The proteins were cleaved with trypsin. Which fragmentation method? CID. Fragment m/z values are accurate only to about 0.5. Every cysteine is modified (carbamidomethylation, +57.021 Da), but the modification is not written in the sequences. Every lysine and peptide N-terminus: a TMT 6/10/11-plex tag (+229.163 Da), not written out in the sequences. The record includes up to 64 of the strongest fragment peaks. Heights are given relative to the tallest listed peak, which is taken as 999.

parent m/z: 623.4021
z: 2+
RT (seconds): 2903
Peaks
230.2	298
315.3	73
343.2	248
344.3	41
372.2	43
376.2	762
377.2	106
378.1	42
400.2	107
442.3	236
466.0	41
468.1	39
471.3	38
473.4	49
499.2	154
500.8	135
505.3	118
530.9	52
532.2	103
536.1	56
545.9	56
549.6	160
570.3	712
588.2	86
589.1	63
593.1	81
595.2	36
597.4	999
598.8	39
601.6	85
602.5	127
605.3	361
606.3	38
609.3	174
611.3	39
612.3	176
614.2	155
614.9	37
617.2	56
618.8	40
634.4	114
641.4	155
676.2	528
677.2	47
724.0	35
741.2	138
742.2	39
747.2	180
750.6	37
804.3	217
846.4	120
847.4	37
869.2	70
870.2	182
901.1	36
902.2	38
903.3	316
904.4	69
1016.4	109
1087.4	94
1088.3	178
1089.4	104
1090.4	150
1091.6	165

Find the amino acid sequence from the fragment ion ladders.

Since the precursor at m/z 623.4021 has charge 2+, its neutral mass is 1244.790 Da.

Take water plus a proton (19.018) as the start and read the y series from the C-terminus:
y1 376.2: +357.2 = K(+229.16)
y2 473.4: +97.2 = P
y3 570.3: +96.9 = P
y4 641.4: +71.1 = A
y5 804.3: +162.9 = Y
y6 903.3: +99.0 = V
MH+ - last y ion: 342.5 = L/I with the terminal +229.16

b ladder as read from the N-terminus, with a proton (1.007) as the base:
b1 343.2: +342.2 = L/I with the terminal +229.16
b2 442.3: +99.1 = V
b3 605.3: +163.0 = Y
b4 676.2: +70.9 = A
From the last b ion to the whole peptide (MH+ - H2O): 551.6 = a gap (residues unknown)

Result: IVYAPPK, 1244.790 Da (calculated). The steps do not tell L from I, so the letters chosen there are not shown by the ladders.

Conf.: 99%
Fragment annotation: 376.2 -> y1 | 473.4 -> y2 | 570.3 -> y3 | 641.4 -> y4 | 804.3 -> y5 | 903.3 -> y6 | 343.2 -> b1 | 442.3 -> b2 | 605.3 -> b3 | 676.2 -> b4 | 315.3 -> a1 | 614.2 -> precursor-H2O^2 | 377.2 -> y1 isotope | 606.3 -> b3 isotope | 677.2 -> b4 isotope | 904.4 -> y6 isotope